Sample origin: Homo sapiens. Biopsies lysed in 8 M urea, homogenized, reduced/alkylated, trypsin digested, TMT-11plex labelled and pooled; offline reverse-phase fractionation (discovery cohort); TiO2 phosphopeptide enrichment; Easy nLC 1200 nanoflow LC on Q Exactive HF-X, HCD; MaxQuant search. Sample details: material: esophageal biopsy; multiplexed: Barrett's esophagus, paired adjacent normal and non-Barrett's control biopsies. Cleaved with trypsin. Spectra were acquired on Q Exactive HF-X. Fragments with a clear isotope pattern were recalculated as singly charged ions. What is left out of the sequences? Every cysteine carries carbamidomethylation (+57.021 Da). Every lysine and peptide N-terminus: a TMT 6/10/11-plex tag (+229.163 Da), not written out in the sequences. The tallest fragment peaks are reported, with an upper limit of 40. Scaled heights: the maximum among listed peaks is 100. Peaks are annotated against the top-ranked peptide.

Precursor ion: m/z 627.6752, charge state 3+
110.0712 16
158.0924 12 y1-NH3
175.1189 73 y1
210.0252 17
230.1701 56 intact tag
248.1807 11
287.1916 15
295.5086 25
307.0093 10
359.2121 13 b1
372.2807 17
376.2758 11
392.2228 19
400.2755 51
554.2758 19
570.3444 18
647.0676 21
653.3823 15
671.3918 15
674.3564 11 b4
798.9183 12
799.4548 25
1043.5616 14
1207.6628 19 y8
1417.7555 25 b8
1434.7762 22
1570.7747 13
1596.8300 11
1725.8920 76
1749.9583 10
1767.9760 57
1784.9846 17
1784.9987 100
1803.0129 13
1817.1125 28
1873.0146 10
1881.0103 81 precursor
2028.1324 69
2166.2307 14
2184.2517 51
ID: EVTDKEQEFAAR
Estimated confidence: fairly confident, 90%
Formula: C76[13C]8H135N19[15N]2O27; Calculated mass: 1880.0045 Da; Organism: Homo sapiens; Order not fixed by the main ion series: V2-D4, K5-E8, F9-A11